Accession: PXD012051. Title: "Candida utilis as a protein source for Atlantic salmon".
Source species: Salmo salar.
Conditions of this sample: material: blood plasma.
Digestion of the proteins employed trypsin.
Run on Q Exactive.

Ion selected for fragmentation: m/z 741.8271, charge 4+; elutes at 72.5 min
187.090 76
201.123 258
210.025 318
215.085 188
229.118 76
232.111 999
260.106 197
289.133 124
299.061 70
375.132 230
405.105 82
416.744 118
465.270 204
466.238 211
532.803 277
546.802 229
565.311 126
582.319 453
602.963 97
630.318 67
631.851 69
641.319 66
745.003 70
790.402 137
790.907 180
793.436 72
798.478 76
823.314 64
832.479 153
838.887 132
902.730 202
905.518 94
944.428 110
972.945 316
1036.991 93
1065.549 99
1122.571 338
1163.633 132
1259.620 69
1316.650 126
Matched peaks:
232.111 a2
1122.571 y10
972.945 y19^2
201.123 DI-CO internal
375.132 b3
466.238 y4
260.106 b2
565.311 y5
1316.650 y12
289.133 C(cam)K internal
944.428 y18^2
1065.549 y9
905.518 y8
1036.991 y20^2
405.105 DEC(cam) internal
229.118 DI internal
745.003 y21^3
1259.620 y11
630.318 y11^2
Likeliest peptide: C(cam)VDIDEC(cam)KGPDGAC(cam)AGHGC(cam)INLVGSFR 0.99
PTMs: carbamidomethylation on C1, carbamidomethylation on C7, carbamidomethylation on C14 and carbamidomethylation on C19 | Precursor error: +0.3 ppm | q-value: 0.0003 | Measured neutral mass: 2963.279 Da